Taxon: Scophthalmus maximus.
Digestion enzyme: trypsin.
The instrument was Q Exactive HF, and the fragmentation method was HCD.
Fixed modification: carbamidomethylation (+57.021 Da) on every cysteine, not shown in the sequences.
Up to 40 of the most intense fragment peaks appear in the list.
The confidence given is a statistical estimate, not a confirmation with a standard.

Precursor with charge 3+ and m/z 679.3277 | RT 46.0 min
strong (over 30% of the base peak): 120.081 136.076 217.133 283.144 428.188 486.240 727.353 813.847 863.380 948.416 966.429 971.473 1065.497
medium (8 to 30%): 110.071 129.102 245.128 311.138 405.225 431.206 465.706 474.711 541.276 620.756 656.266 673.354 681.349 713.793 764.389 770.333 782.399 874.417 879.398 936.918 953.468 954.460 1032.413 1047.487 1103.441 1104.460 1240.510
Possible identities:
#1 GPHLSQSDGSVPFWIHTGN (90%)
Mods: none
Formula: C91H130N26O28
Monoisotopic mass: 2034.9548 Da
Backbone bonds with an ion: 8 of 18
Peptide ends: one end was not made by the enzyme
Fragment annotation: 110.071 is immonium H, 120.081 is immonium F, 217.133 is internal PF-CO, 245.128 is internal PF, 405.225 is b4, 428.188 is y4, 431.206 is internal PFW, 474.711 is b10-H2O^2+, 486.240 is y8^2+, 541.276 is y5, 681.349 is internal PFWIH, 727.353 is y6, 782.399 is internal PFWIHT, 874.417 is y7, 879.398 is b9, 948.416 is b10-H2O, 953.468 is y8-H2O, 966.429 is b10, 971.473 is y8, 1047.487 is b11-H2O, 1065.497 is b11